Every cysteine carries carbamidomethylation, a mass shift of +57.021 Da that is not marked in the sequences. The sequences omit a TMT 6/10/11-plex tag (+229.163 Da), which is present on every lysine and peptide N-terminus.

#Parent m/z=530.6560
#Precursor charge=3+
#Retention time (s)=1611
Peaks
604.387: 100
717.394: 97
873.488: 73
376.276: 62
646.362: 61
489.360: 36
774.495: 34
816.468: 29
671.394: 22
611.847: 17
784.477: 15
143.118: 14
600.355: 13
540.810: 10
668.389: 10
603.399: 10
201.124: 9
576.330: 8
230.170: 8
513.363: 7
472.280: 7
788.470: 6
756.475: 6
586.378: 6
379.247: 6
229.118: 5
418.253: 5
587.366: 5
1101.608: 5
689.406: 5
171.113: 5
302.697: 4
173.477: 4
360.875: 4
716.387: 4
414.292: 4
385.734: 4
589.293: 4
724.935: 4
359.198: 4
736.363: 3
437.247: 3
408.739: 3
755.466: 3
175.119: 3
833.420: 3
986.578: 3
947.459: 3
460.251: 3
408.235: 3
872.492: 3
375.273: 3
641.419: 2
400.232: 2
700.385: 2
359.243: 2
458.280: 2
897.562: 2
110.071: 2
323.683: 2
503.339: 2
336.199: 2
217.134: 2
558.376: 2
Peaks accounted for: 143.118 -> internal-AV-CO | 171.113 -> internal-AV | 201.124 -> internal-SI | 229.118 -> internal-ID | 230.170 -> tag ion | 302.697 -> y3^2+ | 359.243 -> y4^2+ | 376.276 -> y1 | 418.253 -> b2 | 489.360 -> y2 | 503.339 -> a3 | 586.378 -> y3-H2O | 587.366 -> y3-NH3 | 604.387 -> y3 | 646.362 -> b4 | 689.406 -> a5 | 717.394 -> b5 | 774.495 -> y5 | 788.470 -> a6 | 816.468 -> b6 | 873.488 -> b7 | 986.578 -> b8 | 1101.608 -> b9
Ranking:
1. TSIDAVGLN[+0.9840]LK (0.99)
Mods: deamidation on N9
Formula: C65[13C]8H126N14[15N]2O22
Calculated mass: 1588.9442 Da
Precursor error: +1.3 ppm
Intensity explained: 73%
Backbone bonds with an ion: 8 of 10
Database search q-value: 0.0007
Source protein: Vegetative cell wall protein gp1 (GP1, Q9FPQ6)
Protein positions: 545-555

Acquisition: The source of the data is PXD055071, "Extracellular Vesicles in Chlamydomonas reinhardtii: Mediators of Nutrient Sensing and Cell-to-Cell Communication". Sample origin: Chlamydomonas reinhardtii. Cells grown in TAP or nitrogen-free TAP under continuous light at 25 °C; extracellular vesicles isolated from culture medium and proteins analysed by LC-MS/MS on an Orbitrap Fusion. Recorded for this sample: material: extracellular vesicles from culture medium. Digestion of the proteins employed trypsin. MS/MS on Orbitrap Fusion, fragmentation by HCD.